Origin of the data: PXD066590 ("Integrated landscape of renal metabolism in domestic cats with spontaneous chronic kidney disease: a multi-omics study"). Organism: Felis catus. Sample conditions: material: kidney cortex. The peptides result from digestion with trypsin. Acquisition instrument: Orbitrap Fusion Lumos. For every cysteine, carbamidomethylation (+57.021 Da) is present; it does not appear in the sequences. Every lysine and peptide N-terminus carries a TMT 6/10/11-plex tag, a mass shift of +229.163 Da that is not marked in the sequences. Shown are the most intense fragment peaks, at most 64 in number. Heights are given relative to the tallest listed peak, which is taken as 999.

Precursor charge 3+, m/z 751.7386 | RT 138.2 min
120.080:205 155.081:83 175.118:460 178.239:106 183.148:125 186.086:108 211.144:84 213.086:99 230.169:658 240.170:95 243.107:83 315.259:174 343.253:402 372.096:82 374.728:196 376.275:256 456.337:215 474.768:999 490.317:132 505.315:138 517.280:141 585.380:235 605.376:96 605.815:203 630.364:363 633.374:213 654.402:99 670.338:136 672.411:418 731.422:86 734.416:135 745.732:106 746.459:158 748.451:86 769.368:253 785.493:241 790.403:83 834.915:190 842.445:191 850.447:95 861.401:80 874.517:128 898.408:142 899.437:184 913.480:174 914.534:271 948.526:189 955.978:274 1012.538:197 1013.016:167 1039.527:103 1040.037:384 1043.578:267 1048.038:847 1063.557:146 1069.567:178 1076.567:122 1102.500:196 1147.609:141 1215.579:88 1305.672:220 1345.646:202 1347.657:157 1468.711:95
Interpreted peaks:
y6(2+)	474.768
tag ion	230.169
y1	175.118
b4	672.411
b1	343.253
b14(2+)	1040.037
y14(2+)	955.978
b6	914.534
b7	1043.578
b5	785.493
b3	585.380
b9	1305.672
b2	456.337
F immonium	120.080
y8(2+)	605.815
y4(2+)	374.728
y12(2+)	834.915
y6	948.526
y13(2+)	899.437
a1	315.259
y7	1063.557
y9(2+)	670.338
parent-18(3+)	745.732
b4-18	654.402
y10	1468.711
y4	748.451
y4-17	731.422
Suggested sequence: LIESIEEFDAETKDR [firm]
Error: -0.1 ppm
Backbone bonds with an ion: 11 of 14
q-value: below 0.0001
Protein match: 2-amino-3-carboxymuconate-6-semialdehyde decarboxylase (ACMSD, A0ABI7Y5Y0)
Observed mass: 2252.194 Da
Residues whose order the peaks leave open: A10-E11, T12-D14
Probably co-isolated: GGYFDEFGIIR (2+, m/z 751.90): y5 605.376, y6 734.416, b5 769.368, b6 898.408, b8 1102.500, b9 1215.579